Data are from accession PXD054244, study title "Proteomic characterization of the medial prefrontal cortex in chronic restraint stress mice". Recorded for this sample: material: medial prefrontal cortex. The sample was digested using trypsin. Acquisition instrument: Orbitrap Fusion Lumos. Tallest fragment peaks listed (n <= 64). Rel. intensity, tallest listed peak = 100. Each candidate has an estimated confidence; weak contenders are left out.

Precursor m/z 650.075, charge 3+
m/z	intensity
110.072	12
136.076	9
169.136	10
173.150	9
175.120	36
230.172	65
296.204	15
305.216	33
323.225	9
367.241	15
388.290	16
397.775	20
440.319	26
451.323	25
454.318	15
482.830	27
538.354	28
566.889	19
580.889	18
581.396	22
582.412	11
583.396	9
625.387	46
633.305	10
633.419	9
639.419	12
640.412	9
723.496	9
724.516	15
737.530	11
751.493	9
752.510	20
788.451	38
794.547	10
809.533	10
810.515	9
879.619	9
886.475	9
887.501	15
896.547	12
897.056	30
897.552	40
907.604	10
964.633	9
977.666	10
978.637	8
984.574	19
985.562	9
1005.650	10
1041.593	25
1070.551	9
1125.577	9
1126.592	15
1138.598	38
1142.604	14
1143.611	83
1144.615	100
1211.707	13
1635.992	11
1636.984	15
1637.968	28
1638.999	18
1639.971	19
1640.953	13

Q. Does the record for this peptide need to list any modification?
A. Yes; a TMTpro tag on the N-terminus, a TMTpro tag on K1 and a TMTpro tag on K10.

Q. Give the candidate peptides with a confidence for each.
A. [TMTpro]-K[TMTpro]GIGPVYSSK[TMTpro] (0.99)

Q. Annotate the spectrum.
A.
136.076	imm(Y)
305.216	tag ion
397.775	b(2)++
451.323	y(1)+
454.318	b(3)++
482.830	b(4)++
538.354	y(2)+
580.889	b(6)++
581.396	b(6)++ isotope
625.387	y(3)+
737.530	b(1)+
788.451	y(4)+
794.547	b(2)+
984.574	y(6)+
1041.593	y(7)+
1211.707	y(9)+

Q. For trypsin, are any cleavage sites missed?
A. The sequence shows 1: after K1.

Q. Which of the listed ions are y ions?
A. y1, y2, y3, y4, y6, y7 and y9.

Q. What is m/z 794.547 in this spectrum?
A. The ion b(2)+ gives the peak at m/z 794.547; it corresponds to the first 2 residues (KG), charge 1+.

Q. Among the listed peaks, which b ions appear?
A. b1, b2, b3, b4 and b6.